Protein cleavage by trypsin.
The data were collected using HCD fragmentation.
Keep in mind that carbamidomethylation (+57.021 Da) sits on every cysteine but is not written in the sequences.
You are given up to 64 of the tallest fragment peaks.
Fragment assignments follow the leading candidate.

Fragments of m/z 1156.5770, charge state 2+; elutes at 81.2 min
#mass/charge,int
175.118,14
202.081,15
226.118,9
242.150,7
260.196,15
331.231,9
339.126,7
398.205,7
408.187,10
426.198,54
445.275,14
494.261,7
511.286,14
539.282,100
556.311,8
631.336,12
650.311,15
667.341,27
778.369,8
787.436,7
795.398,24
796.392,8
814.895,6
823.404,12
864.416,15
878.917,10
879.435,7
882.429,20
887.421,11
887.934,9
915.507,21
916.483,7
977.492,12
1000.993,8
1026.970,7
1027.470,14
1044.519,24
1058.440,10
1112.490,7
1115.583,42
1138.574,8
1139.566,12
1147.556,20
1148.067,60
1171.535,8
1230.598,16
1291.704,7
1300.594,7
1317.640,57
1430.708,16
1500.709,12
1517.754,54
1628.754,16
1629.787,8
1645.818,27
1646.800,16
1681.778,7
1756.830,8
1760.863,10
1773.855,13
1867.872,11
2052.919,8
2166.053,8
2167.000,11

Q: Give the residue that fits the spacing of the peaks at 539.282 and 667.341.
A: Taking the difference yields 128.059, in agreement with glutamine (Q), residue mass 128.059.

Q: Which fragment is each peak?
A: [(260.196, "y2 +LK"), (331.231, "y3 +A"), (445.275, "y4 +N"), (631.336, "y6 +GE"), (787.436, "y7 +R"), (915.507, "y8 +Q"), (1115.583, "y10 +AE"), (1230.598, "y11 +D"), (1317.640, "y12 +S"), (1430.708, "y13 +I"), (1517.754, "y14 +S"), (1645.818, "y15 +Q"), (823.404, "y15 2+"), (1773.855, "y16 +Q"), (1000.993, "y18 2+ +NL"), (1044.519, "y19 2+ +S"), (426.198, "b4"), (539.282, "b5 +L"), (667.341, "b6 +Q"), (795.398, "b7 +Q"), (882.429, "b8 +S"), (1867.872, "b17"), (2052.919, "b19 +NA"), (1026.970, "b19 2+"), (2166.053, "b20 +L"), (556.311, "y5-H2O"), (1300.594, "y12-NH3"), (1500.709, "y14-NH3"), (814.895, "y15-NH3 2+"), (1756.830, "y16-NH3"), (878.917, "y16-NH3 2+"), (408.187, "b4-H2O"), (650.311, "b6-NH3"), (778.369, "b7-NH3"), (864.416, "b8-H2O"), (977.492, "b9-H2O"), (398.205, "a4"), (511.286, "a5"), (1147.556, "precursor-H2O 2+"), (1148.067, "precursor-NH3 2+"), (202.081, "int. SN"), (242.150, "int. LQ"), (1027.470, "b19 2+ isotope")]

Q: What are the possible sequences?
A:
  (-17.03)-QISNLQQSISDAEQRGENALK | high

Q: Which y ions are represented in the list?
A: y2, y3, y4, y6, y7, y8, y10, y11, y12, y13, y14, y15, y16, y18 and y19.

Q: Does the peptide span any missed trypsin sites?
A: n = 1; after R15.

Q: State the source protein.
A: Keratin, type II cytoskeletal 1 (KRT1, P04264, Homo sapiens), residues 418 to 438.

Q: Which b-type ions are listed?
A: b4, b5, b6, b7, b8, b17, b19 and b20.